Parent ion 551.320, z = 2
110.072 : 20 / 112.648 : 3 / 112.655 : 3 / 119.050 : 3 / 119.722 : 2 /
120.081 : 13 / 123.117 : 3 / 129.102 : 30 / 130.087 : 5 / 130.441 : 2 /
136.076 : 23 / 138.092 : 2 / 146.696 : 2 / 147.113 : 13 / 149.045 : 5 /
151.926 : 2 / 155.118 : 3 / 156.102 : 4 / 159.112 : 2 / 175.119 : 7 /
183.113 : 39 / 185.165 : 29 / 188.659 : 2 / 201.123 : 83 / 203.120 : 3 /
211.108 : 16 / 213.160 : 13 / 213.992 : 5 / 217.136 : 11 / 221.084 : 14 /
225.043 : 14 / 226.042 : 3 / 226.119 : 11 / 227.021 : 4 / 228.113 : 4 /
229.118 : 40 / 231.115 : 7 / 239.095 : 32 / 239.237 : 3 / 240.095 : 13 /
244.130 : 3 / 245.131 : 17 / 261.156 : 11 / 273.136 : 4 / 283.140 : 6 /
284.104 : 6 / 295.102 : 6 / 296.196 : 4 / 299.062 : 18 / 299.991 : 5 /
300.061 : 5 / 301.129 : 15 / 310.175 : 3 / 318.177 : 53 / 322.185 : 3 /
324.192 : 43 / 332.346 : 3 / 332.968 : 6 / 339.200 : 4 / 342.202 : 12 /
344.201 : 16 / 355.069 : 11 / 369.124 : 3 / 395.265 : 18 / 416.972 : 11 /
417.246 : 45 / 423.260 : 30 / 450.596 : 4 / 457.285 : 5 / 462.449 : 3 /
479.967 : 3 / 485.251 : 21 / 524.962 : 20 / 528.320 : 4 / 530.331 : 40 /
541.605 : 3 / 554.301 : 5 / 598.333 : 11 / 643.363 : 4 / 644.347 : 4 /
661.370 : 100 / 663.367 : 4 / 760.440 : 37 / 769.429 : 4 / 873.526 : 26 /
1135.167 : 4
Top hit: EVLVMLVGNK (high)
Mods: none; Molecular formula: C49H88N12O14S; Theoretical neutral mass: 1100.6264 Da; From protein: Ras-related protein Rab-17 (RAB17, Q9H0T7); Protein positions: 124-133; Protein's organism: Homo sapiens
Marked peaks:
147.113 y1
261.156 y2
318.177 y3
417.246 y4
530.331 y5
661.370 y6
760.440 y7
873.526 y8
229.118 b2
342.202 b3
129.102 y1-H2O
130.087 y1-NH3
244.130 y2-NH3
644.347 y6-NH3
211.108 b2-H2O
324.192 b3-H2O
423.260 b4-H2O
554.301 b5-H2O
201.123 a2
185.165 int VL-CO
203.120 int VM-CO
213.160 int VL
217.136 int ML-CO
231.115 int VM
245.131 int ML
344.201 int LVM
457.285 int LVML

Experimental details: The biological material was derived from Homo sapiens. The peptide ions were fragmented by HCD.